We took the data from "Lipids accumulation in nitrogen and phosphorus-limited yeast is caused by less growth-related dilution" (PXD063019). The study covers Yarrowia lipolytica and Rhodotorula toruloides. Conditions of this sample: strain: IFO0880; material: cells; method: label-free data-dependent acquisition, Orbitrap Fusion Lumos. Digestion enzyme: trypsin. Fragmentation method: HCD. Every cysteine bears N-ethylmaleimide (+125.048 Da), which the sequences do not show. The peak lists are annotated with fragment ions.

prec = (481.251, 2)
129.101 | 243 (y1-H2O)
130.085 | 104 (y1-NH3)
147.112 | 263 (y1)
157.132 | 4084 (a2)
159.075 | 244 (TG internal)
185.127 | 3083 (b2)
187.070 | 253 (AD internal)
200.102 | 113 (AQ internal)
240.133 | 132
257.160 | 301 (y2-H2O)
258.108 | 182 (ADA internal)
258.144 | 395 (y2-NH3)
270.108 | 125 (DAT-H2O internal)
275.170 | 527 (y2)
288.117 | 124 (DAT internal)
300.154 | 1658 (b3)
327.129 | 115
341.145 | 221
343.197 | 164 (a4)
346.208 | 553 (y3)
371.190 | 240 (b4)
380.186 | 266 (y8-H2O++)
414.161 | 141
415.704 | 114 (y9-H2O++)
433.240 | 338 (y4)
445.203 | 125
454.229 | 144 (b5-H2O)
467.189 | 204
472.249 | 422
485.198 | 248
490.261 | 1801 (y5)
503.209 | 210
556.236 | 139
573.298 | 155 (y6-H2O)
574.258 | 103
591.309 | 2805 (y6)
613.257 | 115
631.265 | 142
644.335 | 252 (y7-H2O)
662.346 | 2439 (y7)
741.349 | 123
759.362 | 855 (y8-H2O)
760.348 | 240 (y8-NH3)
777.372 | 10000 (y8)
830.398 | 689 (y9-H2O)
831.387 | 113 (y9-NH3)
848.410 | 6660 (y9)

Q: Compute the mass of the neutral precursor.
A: Using (m/z − 1.00728) × 2, the mass is 960.487 Da.

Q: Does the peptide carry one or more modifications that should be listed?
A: No, none.

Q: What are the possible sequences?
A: {"IADATGSAQK": "very high, 99%"}

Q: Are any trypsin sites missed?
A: Zero.

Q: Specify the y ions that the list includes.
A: y1, y2, y3, y4, y5, y6, y7, y8 and y9.

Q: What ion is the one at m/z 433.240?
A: m/z 433.240 represents y4, namely the last 4 residues (SAQK), charge 1+.

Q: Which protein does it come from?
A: Adenylate kinase (FGENESH: predicted gene_7.363, A0A0K3CHK1, Rhodotorula toruloides), residues 656 to 665 (not unique: other genes encoding it, 1).